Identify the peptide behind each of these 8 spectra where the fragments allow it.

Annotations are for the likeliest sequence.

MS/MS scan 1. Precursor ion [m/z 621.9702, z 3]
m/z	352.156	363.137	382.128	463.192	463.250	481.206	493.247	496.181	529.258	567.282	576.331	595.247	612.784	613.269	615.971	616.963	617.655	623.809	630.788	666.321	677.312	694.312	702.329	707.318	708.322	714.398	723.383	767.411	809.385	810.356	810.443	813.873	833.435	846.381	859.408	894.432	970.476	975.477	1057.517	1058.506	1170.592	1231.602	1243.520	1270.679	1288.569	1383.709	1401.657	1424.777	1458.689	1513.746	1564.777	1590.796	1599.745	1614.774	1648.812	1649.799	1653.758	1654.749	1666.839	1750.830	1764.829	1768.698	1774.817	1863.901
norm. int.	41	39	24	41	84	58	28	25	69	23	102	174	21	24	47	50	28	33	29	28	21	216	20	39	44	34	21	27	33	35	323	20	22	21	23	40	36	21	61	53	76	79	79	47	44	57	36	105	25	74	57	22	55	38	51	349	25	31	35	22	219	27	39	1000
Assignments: no ion series assigned
Candidate: unknown

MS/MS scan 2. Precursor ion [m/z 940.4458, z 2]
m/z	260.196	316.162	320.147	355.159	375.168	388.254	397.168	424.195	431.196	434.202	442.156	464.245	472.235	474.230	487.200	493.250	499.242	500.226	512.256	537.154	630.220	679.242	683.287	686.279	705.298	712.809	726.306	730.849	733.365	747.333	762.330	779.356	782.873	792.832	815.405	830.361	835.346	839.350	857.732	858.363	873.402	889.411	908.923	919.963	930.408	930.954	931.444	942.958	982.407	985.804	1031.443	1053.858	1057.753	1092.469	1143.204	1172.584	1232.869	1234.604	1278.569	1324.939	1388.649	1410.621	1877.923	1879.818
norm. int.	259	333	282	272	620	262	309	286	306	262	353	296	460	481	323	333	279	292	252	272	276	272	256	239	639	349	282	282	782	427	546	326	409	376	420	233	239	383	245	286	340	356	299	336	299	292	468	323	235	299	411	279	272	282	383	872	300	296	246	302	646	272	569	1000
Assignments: 388.25 y3 +LQK | 1172.58 y10 | 1388.65 y12 +DT | 779.36 y14-NH3^2 | 375.17 b4-H2O | 474.23 b5-H2O | 931.44 precursor-H2O^2
Candidate: SAFSVDTPEQC(+57.02)QAALQK (60%); or none of these (40%)

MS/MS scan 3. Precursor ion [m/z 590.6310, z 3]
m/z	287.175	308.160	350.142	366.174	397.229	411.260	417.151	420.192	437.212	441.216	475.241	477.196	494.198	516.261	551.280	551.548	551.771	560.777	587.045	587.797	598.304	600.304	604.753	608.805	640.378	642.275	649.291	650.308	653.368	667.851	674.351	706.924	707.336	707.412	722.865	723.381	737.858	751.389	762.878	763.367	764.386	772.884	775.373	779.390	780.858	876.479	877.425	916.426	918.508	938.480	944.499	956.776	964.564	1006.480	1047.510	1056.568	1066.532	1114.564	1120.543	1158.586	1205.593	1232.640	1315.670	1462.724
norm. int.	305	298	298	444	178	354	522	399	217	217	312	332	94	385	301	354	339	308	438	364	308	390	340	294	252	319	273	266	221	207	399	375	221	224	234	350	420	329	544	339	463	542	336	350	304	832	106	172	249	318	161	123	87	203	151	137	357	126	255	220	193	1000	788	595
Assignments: no ion series assigned
Candidate: unassigned

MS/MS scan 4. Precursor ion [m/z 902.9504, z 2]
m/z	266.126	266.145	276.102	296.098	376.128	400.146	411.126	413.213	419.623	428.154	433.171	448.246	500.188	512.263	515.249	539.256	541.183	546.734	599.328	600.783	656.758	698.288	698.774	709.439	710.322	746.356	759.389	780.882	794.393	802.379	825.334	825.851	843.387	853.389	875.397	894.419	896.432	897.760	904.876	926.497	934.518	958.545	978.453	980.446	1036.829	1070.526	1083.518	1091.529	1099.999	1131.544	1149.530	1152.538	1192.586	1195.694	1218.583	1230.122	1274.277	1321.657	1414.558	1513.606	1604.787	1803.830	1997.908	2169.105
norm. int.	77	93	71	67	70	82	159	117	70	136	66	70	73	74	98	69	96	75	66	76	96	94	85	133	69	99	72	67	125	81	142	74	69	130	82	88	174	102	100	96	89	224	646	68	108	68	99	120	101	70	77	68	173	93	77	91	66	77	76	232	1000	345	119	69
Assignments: no ion series assigned
Candidate: not identified

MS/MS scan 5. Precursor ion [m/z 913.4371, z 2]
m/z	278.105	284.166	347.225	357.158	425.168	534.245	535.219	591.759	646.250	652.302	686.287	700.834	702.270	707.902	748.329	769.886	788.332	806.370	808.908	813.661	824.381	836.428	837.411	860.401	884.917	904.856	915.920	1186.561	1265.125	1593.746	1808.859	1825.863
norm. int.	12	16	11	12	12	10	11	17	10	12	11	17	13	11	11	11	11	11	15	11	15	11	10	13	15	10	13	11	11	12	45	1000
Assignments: no ion series assigned
Candidate: no peptide assigned

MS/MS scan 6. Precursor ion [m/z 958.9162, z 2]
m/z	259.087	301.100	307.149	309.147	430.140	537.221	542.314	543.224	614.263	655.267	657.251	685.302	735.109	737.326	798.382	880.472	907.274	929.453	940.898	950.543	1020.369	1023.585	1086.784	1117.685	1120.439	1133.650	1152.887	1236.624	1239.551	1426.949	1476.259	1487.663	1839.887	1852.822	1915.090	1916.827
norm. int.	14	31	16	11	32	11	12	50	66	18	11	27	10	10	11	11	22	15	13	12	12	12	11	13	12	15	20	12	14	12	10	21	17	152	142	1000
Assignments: no ion series assigned
Candidate: unidentified

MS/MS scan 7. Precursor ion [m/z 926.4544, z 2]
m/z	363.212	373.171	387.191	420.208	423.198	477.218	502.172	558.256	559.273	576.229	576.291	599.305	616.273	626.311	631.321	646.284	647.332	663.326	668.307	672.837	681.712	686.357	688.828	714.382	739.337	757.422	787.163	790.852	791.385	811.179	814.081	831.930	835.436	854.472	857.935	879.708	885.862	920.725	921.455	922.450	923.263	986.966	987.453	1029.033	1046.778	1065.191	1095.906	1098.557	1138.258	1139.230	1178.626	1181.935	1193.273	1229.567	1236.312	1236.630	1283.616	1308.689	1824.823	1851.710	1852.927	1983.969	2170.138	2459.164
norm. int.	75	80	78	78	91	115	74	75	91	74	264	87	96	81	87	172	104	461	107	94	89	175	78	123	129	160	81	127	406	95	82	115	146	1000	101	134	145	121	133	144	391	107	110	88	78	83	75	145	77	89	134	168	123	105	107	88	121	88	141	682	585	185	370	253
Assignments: no ion series assigned
Candidate: none found

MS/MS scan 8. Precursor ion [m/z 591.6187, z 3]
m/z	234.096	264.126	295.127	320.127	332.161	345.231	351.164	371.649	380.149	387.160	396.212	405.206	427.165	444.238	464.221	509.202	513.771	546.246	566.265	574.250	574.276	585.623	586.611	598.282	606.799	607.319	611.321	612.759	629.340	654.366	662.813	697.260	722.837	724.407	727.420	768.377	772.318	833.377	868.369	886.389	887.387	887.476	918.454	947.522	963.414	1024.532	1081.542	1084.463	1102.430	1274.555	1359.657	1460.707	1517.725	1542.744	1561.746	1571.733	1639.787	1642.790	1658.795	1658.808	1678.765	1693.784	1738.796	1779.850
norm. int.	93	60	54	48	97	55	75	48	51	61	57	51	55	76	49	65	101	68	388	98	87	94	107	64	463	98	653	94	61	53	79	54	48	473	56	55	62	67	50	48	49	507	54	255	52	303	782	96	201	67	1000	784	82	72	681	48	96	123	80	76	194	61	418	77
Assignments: no ion series assigned
Candidate: no peptide assigned

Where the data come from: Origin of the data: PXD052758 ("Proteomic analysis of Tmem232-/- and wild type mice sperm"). The sample is from Mus musculus. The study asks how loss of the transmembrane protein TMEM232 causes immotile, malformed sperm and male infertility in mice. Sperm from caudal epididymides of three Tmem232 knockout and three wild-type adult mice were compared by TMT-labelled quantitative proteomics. Protease used: trypsin. Recorded on timsTOF Pro. Processing: isotope clusters collapsed and converted to charge 1; other peaks left as measured.